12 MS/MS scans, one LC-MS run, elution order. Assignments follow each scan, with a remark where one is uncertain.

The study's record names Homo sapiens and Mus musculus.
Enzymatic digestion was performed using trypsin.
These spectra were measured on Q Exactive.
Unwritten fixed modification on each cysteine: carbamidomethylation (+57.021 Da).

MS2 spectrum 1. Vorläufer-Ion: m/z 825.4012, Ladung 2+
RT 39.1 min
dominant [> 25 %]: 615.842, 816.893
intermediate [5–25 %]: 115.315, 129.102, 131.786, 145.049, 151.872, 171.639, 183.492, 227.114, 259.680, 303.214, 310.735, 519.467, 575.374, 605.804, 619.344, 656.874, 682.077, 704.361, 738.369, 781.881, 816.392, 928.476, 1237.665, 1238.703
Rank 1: unassigned

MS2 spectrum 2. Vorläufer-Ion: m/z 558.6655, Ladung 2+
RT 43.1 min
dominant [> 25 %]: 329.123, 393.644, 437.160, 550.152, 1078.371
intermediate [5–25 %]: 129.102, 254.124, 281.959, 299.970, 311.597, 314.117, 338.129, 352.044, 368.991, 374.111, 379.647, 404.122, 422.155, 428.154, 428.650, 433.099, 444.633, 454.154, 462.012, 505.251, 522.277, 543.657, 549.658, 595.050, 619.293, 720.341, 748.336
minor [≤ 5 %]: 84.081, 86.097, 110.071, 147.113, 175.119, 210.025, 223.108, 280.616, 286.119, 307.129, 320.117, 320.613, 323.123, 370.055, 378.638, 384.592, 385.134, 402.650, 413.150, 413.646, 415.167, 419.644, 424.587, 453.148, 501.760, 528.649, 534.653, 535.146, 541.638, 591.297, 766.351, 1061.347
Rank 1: unknown

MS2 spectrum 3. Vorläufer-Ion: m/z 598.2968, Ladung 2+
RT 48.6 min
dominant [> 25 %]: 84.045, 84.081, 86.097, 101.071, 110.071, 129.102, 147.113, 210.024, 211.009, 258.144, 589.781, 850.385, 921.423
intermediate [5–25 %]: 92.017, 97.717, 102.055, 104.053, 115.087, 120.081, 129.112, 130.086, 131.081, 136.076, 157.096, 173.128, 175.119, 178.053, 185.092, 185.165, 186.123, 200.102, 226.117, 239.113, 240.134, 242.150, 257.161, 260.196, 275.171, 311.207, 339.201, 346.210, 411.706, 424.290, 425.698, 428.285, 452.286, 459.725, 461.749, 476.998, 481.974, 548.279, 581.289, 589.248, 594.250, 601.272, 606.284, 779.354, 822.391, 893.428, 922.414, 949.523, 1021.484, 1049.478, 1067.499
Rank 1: SADRAFMAAQK (very likely, 90%)
Theoretical neutral mass: 1194.5815 Da
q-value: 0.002
Assigned peaks: y1 at 147.113, y2 at 275.171, y3 at 346.210, y5 at 548.279, y8 2+ at 461.749, b7 at 779.354, b8 at 850.385, b8 2+ at 425.698, b9 at 921.423, b10 at 1049.478, y1-H2O at 129.102, y1-NH3 at 130.086, y2-H2O at 257.161, y2-NH3 at 258.144, a2 at 131.081, a8 at 822.391, a9 at 893.428, a10 at 1021.484, p-NH3 2+ at 589.781, imm(Q-NH3) at 84.045, imm(K-NH3) at 84.081, imm(Q) at 101.071, imm(M) at 104.053, imm(F) at 120.081, imm(R) at 129.112

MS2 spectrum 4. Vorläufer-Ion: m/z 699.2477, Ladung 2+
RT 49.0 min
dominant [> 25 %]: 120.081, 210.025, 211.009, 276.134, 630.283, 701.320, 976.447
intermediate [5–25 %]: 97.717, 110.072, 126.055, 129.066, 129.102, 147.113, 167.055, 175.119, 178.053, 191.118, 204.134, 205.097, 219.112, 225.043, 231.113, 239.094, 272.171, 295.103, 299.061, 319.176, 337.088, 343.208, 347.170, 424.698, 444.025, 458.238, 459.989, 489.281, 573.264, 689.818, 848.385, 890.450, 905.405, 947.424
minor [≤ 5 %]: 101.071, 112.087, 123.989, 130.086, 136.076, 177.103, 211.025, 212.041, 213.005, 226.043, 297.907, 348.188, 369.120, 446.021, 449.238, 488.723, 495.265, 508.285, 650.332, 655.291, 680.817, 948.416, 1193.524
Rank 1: unassigned

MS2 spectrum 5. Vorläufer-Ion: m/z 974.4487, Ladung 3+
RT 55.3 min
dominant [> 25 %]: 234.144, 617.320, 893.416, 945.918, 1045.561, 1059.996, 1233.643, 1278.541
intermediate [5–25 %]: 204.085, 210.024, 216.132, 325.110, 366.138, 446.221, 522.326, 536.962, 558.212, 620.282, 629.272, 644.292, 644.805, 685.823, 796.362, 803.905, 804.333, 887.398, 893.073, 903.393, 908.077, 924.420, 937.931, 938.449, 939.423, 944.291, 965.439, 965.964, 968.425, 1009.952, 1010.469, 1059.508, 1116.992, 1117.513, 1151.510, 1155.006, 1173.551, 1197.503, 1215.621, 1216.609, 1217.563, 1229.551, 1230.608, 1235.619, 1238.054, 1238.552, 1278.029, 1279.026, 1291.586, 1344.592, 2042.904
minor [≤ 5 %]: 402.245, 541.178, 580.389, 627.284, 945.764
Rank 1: SGSSQELDVKPSASPQERSESDSSPDSK (very likely, 90%)
Theoretical neutral mass: 2920.3170 Da
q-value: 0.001
Assigned peaks: y2 at 234.144, y4 at 446.221, y6 at 620.282, y18 2+ at 945.918, y19 2+ at 1009.952, y20 2+ at 1059.508, y21 2+ at 1116.992, y22 2+ at 1173.551, y23 2+ at 1238.054, b8 at 804.333, b9 at 903.393, b22 2+ at 1151.510, b24 2+ at 1238.552, b26 2+ at 1344.592, y2-H2O at 216.132, b6-H2O at 558.212, b24-H2O 2+ at 1229.551, b25-NH3 2+ at 1278.541, p-H2O 3+ at 968.425

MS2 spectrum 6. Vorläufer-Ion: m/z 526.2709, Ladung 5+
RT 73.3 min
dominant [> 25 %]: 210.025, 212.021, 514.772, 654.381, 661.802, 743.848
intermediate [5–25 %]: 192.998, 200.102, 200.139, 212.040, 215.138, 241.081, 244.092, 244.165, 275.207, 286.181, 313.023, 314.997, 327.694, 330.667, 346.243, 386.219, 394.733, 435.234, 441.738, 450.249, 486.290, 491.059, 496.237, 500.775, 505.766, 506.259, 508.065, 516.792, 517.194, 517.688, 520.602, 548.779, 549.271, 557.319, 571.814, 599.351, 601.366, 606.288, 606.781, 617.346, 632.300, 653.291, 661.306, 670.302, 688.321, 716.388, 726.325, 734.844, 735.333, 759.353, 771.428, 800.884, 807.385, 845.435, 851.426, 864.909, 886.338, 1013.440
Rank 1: KKDQVTAQEIFQDNHEDGPTAKK (very likely, 90%)
Theoretical neutral mass: 2626.2987 Da
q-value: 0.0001
Assigned peaks: y2 at 275.207, y3 at 346.243, y6 at 601.366, y7 at 716.388, y8 at 845.435, y10 2+ at 548.779, y11 2+ at 606.288, y12 2+ at 670.302, y13 2+ at 743.848, y13 3+ at 496.237, y15 2+ at 864.909, b5 at 599.351, b7 at 771.428, b7 2+ at 386.219, b8 2+ at 450.249, b9 2+ at 514.772, b14 3+ at 549.271, y12-H2O 2+ at 661.306, y12-NH3 2+ at 661.802, y13-H2O 2+ at 734.844, y13-NH3 2+ at 735.333, b8-NH3 2+ at 441.738, b9-H2O 2+ at 505.766, b9-NH3 2+ at 506.259

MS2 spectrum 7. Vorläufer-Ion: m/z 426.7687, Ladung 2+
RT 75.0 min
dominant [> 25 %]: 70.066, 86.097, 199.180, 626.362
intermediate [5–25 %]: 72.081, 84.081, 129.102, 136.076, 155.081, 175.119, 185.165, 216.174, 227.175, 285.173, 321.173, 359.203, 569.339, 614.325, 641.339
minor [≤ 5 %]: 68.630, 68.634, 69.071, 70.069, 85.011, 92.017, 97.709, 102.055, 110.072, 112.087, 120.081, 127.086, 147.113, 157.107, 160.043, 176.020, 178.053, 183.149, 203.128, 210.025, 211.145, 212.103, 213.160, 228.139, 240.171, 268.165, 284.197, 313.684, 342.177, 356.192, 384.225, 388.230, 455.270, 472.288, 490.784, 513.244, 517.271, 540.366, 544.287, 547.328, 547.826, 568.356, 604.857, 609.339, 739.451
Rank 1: ILGPIPSR (very likely, 90%)
Theoretical neutral mass: 851.5229 Da
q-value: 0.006
Assigned peaks: y1 at 175.119, y3 at 359.203, y4 at 472.288, y5 at 569.339, y5 2+ at 285.173, y6 at 626.362, y6 2+ at 313.684, y7 at 739.451, b2 at 227.175, b3 at 284.197, y1-H2O at 157.107, y3-NH3 at 342.177, y6-NH3 at 609.339, a2 at 199.180, internal GP-CO at 127.086, internal GP at 155.081, internal PI-CO at 183.149, internal PI at 211.145, internal LGP at 268.165, imm(P) at 70.066, imm(L/I) at 86.097, imm(R-NH3) at 112.087
Apparently also in the isolation window: ANIRLPPEVNR (3+, m/z 426.91): y3 at 388.230, b4 at 455.270, y4 at 517.271, b5 at 568.356, y5 at 614.325

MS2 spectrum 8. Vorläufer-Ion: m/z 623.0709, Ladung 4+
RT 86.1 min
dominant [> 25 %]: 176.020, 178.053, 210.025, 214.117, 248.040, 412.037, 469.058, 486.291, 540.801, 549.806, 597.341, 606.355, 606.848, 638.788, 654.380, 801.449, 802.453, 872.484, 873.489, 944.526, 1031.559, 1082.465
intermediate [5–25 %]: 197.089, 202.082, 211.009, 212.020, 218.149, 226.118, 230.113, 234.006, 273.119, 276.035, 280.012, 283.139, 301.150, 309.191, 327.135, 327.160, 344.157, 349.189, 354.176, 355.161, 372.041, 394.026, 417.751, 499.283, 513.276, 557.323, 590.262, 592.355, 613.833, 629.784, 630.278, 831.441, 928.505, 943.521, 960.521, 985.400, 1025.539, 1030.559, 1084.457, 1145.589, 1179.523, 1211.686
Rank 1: no confident match

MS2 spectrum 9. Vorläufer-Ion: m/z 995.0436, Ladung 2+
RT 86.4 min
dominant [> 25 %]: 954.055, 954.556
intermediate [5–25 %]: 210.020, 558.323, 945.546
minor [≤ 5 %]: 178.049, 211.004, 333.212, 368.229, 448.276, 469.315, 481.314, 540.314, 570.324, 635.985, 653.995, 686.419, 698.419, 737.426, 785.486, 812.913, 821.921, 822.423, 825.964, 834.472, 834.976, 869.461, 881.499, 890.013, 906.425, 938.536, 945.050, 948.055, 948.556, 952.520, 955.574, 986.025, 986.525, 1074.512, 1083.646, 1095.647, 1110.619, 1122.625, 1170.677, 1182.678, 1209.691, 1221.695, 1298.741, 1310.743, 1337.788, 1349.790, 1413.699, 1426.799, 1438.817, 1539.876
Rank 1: none found

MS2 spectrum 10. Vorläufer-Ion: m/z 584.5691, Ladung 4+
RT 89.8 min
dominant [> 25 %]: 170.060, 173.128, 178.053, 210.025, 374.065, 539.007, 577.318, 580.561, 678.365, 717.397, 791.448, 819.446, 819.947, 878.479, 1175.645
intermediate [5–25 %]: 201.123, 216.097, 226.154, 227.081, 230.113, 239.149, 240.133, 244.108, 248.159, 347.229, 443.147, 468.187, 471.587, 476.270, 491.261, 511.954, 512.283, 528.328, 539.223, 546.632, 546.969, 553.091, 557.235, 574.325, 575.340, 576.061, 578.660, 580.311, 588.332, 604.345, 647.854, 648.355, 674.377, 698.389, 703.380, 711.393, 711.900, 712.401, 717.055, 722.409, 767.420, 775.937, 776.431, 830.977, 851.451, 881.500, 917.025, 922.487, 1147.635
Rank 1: WGASTATTQKKPSISITTESLK (near certain, 99%)
Theoretical neutral mass: 2334.2431 Da
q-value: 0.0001
Assigned peaks: y3 at 347.229, y4 at 476.270, y5 at 577.318, y6 at 678.365, y7 at 791.448, y8 at 878.479, y11 at 1175.645, y11 2+ at 588.332, y15 2+ at 830.977, y16 2+ at 881.500, y17 2+ at 917.025, y19 3+ at 674.377, y21 3+ at 717.055, b2 at 244.108, p-NH3 4+ at 580.311, internal GAS at 216.097, p-NH3 4+ isotope at 580.561

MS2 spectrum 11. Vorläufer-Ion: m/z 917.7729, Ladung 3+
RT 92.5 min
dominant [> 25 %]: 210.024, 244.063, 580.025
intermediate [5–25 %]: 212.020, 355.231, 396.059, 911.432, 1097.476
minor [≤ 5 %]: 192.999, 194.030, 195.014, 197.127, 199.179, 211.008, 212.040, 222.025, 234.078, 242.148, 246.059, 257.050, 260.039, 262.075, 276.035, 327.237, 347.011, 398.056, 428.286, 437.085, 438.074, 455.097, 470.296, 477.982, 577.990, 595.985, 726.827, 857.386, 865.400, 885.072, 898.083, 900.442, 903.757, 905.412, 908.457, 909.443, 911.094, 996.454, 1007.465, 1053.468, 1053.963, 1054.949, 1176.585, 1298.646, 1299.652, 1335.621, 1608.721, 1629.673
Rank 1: unidentified

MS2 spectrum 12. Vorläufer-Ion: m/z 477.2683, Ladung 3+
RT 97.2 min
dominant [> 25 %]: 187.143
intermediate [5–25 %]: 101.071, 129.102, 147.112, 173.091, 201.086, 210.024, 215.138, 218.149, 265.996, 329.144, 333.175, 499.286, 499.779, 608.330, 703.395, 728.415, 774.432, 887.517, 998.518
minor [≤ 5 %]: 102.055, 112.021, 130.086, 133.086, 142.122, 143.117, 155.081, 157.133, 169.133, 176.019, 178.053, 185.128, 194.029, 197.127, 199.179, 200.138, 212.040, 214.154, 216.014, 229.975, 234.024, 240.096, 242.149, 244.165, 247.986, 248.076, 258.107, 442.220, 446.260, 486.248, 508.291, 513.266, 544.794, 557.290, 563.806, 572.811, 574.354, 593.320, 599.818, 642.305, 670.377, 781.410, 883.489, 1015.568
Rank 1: no peptide assigned